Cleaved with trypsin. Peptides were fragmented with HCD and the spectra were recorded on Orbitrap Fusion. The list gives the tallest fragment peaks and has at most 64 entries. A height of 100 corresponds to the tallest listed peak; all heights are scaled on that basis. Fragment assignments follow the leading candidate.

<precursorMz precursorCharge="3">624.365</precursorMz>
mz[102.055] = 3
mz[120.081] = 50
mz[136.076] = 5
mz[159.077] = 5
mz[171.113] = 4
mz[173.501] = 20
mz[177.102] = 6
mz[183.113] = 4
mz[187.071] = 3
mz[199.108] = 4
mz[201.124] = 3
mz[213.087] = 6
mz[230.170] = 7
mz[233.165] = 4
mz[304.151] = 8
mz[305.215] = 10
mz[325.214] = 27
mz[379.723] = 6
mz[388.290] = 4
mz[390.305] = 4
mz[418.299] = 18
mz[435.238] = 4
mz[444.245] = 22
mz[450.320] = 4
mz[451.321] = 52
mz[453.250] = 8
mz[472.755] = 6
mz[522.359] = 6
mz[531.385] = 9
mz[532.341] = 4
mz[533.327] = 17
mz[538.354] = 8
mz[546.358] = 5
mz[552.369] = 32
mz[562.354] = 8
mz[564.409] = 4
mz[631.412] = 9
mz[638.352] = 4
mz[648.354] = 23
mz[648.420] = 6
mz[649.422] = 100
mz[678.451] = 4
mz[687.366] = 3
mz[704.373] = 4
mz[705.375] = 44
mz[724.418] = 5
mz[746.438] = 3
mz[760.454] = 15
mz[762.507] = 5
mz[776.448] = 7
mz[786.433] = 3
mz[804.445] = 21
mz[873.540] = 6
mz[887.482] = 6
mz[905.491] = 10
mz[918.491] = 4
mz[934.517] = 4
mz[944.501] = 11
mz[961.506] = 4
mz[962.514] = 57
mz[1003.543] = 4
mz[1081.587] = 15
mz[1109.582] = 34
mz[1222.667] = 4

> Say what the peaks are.
120.08,imm F
159.08,int TG
171.11,int PT-CO
183.11,int VT-H2O
199.11,int PT
201.12,int VT
305.22,cleaved tag
325.21,y3^2
390.31,a1
418.30,b1
451.32,y1
533.33,b2
552.37,y2
631.41,y3-H2O
648.35,b3
649.42,y3
687.37,b4-H2O
705.38,b4
762.51,y4
776.45,a5
786.43,b5-H2O
804.45,b5
887.48,b6-H2O
905.49,b6
934.52,a7
944.50,b7-H2O
962.51,b7
1081.59,a8
1109.58,b8
1222.67,b9

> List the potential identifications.
[TMTpro]-LDN[Deamidated]GVTGFIPTK[TMTpro]
Certainty: 0.99

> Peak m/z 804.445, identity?
What appears at m/z 804.445 is b5, namely the first 5 residues (LDNGV), charge 1+.

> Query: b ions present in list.
b1, b2, b3, b4, b5, b6, b7, b8 and b9.